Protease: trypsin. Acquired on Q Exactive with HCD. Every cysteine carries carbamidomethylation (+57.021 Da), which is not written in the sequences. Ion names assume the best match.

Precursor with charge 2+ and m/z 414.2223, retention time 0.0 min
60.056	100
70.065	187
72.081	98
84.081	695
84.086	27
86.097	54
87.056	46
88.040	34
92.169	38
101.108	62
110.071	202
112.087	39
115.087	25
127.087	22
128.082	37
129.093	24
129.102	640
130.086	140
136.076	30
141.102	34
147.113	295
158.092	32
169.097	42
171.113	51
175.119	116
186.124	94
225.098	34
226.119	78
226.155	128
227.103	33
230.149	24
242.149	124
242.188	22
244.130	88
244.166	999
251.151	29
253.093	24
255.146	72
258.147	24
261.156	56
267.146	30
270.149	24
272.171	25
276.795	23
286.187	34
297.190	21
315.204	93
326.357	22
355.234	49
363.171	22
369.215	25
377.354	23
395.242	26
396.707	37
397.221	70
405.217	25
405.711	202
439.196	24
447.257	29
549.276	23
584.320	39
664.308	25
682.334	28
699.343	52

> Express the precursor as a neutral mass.
In daltons, 826.430, from (m/z − 1.00728) × 2.

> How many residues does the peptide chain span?
Residues: 7.

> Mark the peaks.
147.11 is y_1; 261.16 is y_2; 447.26 is y_4; 584.32 is y_5; 699.34 is y_6; 244.13 is b_2; 129.10 is y_1-H2O; 130.09 is y_1-NH3; 226.12 is b_2-H2O; 227.10 is b_2-NH3; 549.28 is b_5-H2O; 664.31 is b_6-NH3; 101.11 is a_1; 405.22 is parent-H2O(2+); 405.71 is parent-NH3(2+); 439.20 is DHSV internal; 72.08 is immonium V; 84.08 is immonium K-NH3; 87.06 is immonium N; 88.04 is immonium D; 110.07 is immonium H

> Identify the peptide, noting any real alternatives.
1) KDHSVNK (confident)

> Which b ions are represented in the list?
b2.

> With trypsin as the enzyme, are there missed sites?
The chain stayed uncut after K1, which makes 1.

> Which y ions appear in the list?
y1, y2, y4, y5 and y6.